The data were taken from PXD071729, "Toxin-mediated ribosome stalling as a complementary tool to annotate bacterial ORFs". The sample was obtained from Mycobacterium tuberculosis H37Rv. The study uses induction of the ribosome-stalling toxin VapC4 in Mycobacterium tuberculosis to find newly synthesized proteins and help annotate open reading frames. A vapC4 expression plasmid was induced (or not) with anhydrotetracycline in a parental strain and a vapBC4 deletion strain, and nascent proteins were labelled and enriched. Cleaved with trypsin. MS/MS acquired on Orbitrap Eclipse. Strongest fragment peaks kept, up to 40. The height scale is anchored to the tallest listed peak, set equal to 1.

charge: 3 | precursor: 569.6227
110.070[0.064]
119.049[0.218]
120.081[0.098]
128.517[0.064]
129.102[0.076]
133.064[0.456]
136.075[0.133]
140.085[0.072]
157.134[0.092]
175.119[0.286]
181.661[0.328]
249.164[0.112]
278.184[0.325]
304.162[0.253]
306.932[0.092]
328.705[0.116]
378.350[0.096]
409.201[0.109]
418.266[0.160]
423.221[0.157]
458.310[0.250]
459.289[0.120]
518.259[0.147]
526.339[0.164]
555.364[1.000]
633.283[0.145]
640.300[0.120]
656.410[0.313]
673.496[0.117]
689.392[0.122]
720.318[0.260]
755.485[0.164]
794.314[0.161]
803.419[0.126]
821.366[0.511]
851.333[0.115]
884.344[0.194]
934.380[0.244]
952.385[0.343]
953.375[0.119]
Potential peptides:
1. MFRDEDGTVTPGILR	secure, 99%
Calculated mass: 1705.8458 Da
Error: +0.3 ppm
Share of listed intensity explained: 42%
Backbone bonds with an ion: 7 of 14
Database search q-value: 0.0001
Source protein: 2-oxoadipate dioxygenase/decarboxylase (Rv3292, P9WL01)
Location: 277-291
Species: Mycobacterium tuberculosis
Observed mass: 1705.846 Da
Order not shown by the fragments: M1-D6, G12-L14
Assignments:
* 120.08 = imm(F)
* 175.12 = y1
* 278.18 = y5^2+
* 328.71 = y6^2+
* 458.31 = y4
* 555.36 = y5
* 656.41 = y6
* 755.49 = y7
* 794.31 = b6
* 851.33 = b7
* 934.38 = b8-18
* 952.39 = b8
Apparently also in the isolation window: TDAEAATLITSDVDER, charge 3, m/z 569.61; its peaks: y2 304.16, y4 518.26, y5 633.28, y6 720.32, y7 821.37